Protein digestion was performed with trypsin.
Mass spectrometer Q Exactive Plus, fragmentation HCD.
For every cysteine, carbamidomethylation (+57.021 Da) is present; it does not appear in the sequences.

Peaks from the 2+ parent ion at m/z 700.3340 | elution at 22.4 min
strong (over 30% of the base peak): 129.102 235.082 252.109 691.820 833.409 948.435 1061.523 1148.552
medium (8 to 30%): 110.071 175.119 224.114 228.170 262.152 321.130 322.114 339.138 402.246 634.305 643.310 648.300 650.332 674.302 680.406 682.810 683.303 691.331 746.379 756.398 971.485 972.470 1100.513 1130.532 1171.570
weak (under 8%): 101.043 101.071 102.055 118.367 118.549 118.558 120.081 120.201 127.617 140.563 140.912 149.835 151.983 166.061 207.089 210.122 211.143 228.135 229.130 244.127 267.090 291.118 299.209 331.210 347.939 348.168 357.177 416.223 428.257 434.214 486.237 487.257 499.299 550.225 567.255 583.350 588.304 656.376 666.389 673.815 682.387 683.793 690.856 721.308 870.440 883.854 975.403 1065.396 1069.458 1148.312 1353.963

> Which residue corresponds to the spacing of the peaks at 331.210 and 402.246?
The peaks are 71.036 apart, matching alanine (A) with residue mass 71.037.

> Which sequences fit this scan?
NHSLDSGTGEAGVR (99%)

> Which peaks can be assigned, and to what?
102.055 is imm(E) | 110.071 is imm(H) | 175.119 is y1 | 224.114 is a2 | 228.135 is internal-AGV | 235.082 is b2-NH3 | 252.109 is b2 | 321.130 is b3-H2O | 322.114 is b3-NH3 | 331.210 is y3 | 339.138 is b3 | 357.177 is internal-EAGV | 402.246 is y4 | 434.214 is b4-H2O | 550.225 is b5-NH3 | 567.255 is b5 | 588.304 is y6 | 634.305 is y13-H2O(2+) | 643.310 is y13(2+) | 691.331 is precursor-H2O(2+) | 691.820 is precursor-NH3(2+) | 746.379 is y8 | 833.409 is y9 | 948.435 is y10 | 1061.523 is y11 | 1069.458 is b11 | 1130.532 is y12-H2O | 1148.552 is y12
Probably co-isolated: VKAETNGAEAPGVR (2+, m/z 699.87): 228.170 is b2 | 299.209 is b3 | 499.299 is y5 | 756.398 is y8 | 870.440 is y9 | 971.485 is b10 | 1171.570 is y12